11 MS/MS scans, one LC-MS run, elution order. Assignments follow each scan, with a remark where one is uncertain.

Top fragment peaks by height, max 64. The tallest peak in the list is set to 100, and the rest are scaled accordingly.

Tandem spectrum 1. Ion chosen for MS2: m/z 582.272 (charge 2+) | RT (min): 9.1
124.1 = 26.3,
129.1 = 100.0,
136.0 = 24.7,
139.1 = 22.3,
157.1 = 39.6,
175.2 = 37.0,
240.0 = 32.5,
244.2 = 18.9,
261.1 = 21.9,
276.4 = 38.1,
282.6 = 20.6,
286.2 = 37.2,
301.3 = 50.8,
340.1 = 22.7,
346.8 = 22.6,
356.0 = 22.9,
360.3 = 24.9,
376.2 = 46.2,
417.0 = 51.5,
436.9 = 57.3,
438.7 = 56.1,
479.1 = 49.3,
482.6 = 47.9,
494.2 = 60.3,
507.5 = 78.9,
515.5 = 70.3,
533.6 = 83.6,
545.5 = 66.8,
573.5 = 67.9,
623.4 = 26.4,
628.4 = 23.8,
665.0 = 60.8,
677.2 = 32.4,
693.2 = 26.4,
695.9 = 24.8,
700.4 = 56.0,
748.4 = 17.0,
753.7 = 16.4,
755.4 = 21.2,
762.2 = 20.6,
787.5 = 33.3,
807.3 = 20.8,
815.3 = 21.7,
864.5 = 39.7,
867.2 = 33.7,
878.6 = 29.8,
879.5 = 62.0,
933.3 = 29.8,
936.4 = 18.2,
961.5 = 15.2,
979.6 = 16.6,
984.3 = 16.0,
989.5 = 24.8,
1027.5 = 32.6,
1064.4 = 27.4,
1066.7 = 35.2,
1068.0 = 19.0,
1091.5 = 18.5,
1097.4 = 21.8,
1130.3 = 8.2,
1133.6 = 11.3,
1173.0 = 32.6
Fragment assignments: -
Best candidate: unidentified
Neutral mass: 1162.529 Da

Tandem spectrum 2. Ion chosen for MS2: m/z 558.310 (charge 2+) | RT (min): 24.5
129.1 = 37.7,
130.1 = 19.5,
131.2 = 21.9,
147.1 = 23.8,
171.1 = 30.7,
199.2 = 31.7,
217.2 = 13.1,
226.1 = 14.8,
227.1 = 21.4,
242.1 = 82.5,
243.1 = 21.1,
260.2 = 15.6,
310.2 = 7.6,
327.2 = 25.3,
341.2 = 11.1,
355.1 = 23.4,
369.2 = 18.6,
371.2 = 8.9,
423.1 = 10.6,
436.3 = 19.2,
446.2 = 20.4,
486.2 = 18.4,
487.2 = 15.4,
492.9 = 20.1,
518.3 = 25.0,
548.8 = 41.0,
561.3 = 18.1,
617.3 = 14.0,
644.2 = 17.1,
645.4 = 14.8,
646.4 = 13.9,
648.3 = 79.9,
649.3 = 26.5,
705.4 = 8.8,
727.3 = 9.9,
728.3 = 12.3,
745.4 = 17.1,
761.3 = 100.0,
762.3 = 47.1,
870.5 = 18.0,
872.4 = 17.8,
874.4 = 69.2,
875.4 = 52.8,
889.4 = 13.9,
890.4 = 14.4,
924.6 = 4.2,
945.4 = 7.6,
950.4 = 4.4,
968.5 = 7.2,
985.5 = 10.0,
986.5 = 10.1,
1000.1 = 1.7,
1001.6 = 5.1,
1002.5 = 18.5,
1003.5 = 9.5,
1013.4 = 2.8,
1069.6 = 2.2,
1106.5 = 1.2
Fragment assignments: -
Best candidate: no peptide assigned
Neutral mass: 1114.605 Da

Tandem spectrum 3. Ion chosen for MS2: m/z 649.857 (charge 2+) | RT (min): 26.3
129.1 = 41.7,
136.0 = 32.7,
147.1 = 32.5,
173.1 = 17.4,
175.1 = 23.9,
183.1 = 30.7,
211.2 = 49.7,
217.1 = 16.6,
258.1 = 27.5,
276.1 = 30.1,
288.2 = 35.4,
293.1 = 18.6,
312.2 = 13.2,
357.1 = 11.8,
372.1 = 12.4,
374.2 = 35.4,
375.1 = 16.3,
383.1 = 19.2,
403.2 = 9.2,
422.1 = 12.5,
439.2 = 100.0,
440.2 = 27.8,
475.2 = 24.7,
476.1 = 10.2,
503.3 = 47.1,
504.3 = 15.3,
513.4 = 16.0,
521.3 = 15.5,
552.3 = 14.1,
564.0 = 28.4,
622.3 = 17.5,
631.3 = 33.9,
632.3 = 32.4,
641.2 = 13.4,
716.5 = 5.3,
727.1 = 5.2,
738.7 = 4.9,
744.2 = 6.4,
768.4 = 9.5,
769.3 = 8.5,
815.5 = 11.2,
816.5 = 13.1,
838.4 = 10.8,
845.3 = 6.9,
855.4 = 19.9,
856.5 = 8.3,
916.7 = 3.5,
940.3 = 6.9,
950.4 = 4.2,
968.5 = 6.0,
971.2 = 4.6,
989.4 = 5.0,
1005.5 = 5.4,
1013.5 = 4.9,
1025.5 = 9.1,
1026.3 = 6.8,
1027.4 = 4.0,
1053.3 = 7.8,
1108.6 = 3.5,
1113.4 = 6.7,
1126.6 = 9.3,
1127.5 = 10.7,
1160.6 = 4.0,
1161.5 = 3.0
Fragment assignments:
a6 or b10-H2O(2+)	503.3
y5	631.3
y2	276.1
y10(2+)	564.0
y2-H2O	258.1
y1	175.1
y7	855.4
b2	173.1
y9(2+) or b6-H2O	513.4
y7-NH3	838.4
y6	768.4
y10	1126.6
y9	1025.5
y7 iso1	856.5
y9 iso1	1026.3
y8	968.5
b10-H2O	1005.5
y8-H2O	950.4
y10-H2O	1108.6
Best candidate: TATGLSHIIETR [very likely]
Share of listed intensity explained: 29%; Neutral mass: 1297.699 Da; Order not fixed by the main ion series: T1-A2, I8-E10

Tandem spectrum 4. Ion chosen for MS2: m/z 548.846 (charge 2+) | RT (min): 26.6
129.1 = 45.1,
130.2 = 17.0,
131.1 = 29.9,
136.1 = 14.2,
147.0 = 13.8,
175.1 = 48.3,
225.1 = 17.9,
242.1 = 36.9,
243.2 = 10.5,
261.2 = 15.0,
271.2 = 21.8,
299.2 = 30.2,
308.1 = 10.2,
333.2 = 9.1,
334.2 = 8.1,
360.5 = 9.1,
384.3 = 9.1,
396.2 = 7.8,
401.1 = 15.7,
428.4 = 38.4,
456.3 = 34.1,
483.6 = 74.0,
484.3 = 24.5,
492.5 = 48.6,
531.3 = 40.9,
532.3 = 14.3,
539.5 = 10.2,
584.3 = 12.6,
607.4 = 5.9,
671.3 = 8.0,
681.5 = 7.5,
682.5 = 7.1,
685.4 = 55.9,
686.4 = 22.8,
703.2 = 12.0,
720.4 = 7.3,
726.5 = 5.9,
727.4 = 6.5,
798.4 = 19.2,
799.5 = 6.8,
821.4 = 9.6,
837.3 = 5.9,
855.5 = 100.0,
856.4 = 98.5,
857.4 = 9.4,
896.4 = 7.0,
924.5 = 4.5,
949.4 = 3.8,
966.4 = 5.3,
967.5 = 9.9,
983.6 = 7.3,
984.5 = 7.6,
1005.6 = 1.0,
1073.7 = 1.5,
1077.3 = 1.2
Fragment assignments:
y6	685.4
y1-H2O	129.1
y2-H2O	242.1
b3	299.2
y6 iso1	686.4
a3	271.2
y7	798.4
y1	147.0
b6	584.3
a4	384.3
b7	681.5
y7 iso1	799.5
b8	837.3
Best candidate: QAVLATPRIK [likely]
Neutral mass: 1095.677 Da

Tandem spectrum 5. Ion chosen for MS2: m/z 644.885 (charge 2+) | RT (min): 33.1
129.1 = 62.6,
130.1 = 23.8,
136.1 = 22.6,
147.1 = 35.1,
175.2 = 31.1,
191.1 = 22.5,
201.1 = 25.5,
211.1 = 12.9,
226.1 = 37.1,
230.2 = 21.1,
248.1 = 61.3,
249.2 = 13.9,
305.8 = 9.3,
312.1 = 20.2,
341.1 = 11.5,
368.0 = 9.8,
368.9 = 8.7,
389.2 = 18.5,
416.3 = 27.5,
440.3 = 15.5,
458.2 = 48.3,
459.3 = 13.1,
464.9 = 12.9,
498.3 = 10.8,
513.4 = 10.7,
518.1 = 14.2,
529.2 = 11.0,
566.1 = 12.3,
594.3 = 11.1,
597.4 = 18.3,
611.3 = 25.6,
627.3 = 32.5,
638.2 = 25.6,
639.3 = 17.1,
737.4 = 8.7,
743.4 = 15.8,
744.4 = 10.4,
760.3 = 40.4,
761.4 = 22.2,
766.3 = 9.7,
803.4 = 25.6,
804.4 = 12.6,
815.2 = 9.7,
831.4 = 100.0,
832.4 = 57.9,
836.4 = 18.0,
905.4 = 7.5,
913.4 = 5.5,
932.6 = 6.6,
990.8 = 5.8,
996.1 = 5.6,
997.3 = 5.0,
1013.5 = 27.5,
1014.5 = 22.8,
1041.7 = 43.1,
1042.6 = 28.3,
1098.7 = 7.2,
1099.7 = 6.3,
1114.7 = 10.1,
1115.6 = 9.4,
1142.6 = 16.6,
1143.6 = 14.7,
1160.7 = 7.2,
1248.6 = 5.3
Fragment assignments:
b7	831.4
a1 or y1-H2O	129.1
y2	248.1
b7 iso1	832.4
y4	458.2
b9	1041.7
b6	760.3
y1	147.1
b9 iso1	1042.6
b7(2+)	416.3
a9	1013.5
a7	803.4
immonium Y	136.1
b6 iso1	761.4
y2-H2O	230.2
b5	597.4
b10	1142.6
b6-NH3	743.4
y4-H2O	440.3
b10 iso1	1143.6
y4 iso1	459.3
b8(2+)	464.9
y5	529.2
b4	498.3
a10 or y10-H2O	1114.7
Best candidate: REVIVYAPLTK [very likely]
Share of listed intensity explained: 58%; Neutral mass: 1287.755 Da; Order not fixed by the main ion series: R1-I4

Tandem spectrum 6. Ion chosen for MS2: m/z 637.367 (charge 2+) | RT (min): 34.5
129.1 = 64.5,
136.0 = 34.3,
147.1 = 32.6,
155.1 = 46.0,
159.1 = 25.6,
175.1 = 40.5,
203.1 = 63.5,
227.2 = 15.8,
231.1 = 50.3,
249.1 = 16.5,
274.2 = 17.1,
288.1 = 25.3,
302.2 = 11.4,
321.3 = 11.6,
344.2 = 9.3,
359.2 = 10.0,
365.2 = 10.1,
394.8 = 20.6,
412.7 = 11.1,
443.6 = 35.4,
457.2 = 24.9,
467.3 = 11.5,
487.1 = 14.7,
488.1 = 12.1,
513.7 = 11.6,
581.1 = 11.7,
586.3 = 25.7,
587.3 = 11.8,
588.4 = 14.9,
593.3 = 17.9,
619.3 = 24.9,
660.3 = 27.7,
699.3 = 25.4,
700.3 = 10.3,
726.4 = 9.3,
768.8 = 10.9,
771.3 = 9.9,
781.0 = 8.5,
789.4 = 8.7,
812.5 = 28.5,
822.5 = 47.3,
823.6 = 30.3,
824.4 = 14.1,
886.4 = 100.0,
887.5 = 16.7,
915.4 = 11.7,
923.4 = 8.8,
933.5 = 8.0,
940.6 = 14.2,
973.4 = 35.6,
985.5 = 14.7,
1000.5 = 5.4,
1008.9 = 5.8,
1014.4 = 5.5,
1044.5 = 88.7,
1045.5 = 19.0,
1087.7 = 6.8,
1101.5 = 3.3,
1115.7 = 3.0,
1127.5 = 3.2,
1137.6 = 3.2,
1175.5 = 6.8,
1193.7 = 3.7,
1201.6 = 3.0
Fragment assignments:
b8	886.4
y1-H2O	129.1
b8(2+)	443.6
y1	147.1
a6	660.3
y5	586.3
b8 iso1	887.5
b4	487.1
y5 iso1	587.3
y8	915.4
y4-H2O	467.3
b3	359.2
b7-H2O	771.3
b7	789.4
y9	1014.4
Best candidate: KMVQSNTPLKK [long shot]
Neutral mass: 1272.719 Da

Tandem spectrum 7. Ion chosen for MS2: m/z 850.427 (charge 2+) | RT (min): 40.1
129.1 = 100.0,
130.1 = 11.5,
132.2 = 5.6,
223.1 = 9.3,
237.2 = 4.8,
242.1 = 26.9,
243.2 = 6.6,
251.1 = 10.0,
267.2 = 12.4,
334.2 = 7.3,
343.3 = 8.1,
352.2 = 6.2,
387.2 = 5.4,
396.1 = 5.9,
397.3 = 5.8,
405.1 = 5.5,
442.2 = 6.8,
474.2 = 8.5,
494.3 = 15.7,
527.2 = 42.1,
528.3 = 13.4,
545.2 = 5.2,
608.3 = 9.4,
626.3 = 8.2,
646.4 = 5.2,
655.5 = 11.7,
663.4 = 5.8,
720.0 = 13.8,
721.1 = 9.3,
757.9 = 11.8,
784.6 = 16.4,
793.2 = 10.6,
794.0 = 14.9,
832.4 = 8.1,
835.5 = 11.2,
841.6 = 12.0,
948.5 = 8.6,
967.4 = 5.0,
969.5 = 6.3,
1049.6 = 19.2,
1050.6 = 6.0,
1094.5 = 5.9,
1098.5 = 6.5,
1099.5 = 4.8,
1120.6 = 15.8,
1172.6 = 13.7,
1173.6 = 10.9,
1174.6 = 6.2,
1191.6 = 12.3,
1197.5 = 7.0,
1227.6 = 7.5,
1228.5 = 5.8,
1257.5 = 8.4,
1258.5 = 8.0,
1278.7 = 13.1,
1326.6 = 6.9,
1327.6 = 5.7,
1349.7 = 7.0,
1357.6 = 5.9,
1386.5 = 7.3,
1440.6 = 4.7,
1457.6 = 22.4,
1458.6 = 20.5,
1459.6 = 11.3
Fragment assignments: -
Best candidate: not identified
Neutral mass: 1698.839 Da

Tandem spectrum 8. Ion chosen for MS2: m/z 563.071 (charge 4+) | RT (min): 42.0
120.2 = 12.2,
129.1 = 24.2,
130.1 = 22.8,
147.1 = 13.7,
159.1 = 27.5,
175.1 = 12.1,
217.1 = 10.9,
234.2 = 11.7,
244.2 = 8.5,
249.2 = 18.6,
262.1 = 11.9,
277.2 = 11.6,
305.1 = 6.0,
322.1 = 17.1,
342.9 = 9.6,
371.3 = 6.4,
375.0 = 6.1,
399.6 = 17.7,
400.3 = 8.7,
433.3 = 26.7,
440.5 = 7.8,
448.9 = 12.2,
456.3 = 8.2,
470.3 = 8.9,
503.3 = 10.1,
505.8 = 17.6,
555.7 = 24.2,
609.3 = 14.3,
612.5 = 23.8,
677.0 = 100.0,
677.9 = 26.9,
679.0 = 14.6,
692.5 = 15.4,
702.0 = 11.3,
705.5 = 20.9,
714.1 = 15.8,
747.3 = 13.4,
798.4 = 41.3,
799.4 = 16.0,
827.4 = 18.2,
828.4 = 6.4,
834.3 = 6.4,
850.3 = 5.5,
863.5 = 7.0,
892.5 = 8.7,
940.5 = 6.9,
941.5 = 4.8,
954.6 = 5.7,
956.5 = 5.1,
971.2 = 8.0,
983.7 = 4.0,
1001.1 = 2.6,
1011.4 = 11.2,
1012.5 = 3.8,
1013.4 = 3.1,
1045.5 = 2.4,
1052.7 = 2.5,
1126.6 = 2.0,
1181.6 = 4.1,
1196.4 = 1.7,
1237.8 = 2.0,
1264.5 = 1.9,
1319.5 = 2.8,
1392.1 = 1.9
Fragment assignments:
b11(2+)	677.0
y8	798.4
immonium W	159.1
b9(2+)	555.7
a1 or y1-H2O	129.1
b8(2+)	505.8
y8 iso1	799.4
y5-H2O	609.3
y1	147.1
b7(2+)	448.9
b19(3+)	702.0
y6(2+)	342.9
y10	954.6
Best candidate: REIIRLDNVWGVGGGQRPVK [very likely]
Share of listed intensity explained: 39%; Neutral mass: 2248.255 Da; Order not fixed by the main ion series: R1-D7, G15-V19

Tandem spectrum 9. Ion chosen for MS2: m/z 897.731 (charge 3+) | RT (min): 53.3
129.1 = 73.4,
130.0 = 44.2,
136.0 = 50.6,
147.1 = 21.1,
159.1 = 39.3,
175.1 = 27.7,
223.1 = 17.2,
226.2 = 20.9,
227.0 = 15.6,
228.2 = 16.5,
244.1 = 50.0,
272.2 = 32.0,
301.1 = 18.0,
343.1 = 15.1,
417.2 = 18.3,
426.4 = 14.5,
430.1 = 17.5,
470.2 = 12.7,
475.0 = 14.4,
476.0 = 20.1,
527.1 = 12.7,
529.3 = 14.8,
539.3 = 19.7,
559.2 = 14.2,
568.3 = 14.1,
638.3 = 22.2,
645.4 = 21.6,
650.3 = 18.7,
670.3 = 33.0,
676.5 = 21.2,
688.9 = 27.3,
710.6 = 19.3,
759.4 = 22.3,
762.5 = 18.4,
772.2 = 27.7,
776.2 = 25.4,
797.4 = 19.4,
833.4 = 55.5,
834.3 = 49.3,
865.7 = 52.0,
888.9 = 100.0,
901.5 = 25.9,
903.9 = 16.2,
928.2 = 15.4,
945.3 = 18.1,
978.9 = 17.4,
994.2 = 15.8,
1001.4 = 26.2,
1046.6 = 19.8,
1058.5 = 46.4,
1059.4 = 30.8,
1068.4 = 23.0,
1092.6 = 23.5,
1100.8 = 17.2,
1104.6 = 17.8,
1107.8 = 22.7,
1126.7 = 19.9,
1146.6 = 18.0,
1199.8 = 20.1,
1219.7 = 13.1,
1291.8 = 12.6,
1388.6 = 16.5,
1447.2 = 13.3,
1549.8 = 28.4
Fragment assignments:
b3-H2O	244.1
y11	1058.5
immonium W	159.1
y2	272.2
y11 iso1	1059.4
y1 or b2	175.1
y10	1001.4
y7	759.4
y6	645.4
a2	147.1
b4-H2O	301.1
y14	1388.6
y3	343.1
Best candidate: SSSGWGEVGQNDVGSWGNGANSNTAPR [very likely]
Share of listed intensity explained: 23%; Neutral mass: 2690.171 Da; Order not fixed by the main ion series: S1-V13, G14-W16, N18-A20, S22-T24, P26-R27

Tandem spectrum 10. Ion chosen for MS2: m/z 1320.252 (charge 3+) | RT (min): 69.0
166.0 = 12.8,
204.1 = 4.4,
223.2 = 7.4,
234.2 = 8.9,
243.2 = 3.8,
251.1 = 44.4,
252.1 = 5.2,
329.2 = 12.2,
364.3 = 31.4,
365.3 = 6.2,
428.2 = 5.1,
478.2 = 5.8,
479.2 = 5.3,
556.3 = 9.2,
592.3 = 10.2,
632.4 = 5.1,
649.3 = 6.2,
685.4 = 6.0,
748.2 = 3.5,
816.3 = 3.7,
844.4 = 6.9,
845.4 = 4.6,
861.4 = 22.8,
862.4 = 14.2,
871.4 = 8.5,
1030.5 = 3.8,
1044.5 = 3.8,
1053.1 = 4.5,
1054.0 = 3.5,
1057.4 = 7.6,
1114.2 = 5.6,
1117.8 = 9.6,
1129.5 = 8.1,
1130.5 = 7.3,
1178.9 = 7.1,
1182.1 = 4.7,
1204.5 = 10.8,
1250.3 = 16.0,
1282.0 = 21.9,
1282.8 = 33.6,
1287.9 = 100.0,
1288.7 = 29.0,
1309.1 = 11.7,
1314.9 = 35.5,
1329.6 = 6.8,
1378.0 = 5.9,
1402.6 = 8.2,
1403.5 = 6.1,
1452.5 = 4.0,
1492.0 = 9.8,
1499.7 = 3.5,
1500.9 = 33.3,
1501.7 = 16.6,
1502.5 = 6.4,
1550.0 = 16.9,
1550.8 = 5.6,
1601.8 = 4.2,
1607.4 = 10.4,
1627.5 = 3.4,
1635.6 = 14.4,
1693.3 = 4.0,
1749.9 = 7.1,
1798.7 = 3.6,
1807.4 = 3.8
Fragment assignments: -
Best candidate: unknown
Neutral mass: 3957.734 Da

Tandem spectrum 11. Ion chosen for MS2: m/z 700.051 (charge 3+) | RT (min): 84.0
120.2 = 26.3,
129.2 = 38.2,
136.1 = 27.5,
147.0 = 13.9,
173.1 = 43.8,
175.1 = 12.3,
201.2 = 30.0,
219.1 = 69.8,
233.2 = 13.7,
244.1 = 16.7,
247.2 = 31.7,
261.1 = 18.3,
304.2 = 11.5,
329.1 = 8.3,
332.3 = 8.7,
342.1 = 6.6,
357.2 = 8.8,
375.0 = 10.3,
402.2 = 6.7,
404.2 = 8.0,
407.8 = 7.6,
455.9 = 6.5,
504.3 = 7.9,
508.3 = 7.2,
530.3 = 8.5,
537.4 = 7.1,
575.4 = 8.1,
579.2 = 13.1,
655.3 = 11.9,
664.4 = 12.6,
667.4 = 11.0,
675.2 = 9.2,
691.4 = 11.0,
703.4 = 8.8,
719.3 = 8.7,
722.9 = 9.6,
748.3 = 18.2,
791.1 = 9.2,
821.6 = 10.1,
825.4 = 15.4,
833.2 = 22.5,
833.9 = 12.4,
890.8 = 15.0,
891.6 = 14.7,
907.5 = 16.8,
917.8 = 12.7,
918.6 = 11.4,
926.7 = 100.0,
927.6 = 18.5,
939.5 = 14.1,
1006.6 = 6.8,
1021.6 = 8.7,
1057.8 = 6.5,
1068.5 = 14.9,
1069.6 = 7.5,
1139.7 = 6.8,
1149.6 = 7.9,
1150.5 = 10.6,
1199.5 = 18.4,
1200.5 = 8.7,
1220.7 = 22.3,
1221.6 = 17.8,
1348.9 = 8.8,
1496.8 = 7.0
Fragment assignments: -
Best candidate: no reliable match
Neutral mass: 2097.131 Da

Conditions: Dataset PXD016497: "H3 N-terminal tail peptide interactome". Origin (species): Xenopus laevis. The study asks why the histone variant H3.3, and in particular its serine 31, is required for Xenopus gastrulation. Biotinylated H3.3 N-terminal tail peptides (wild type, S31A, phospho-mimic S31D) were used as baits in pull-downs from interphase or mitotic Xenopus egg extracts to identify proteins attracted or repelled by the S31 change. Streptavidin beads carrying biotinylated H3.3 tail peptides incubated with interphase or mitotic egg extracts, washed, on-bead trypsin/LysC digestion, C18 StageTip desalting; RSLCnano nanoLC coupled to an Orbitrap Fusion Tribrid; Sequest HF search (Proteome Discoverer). Recorded for this sample: material: egg extract; extract: biotinylated H3.3 N-terminal tail peptide pull-down, streptavidin beads. Proteolytic enzyme: trypsin. Fragmented using HCD. Fragment masses are of low resolution, good to about 0.5 m/z.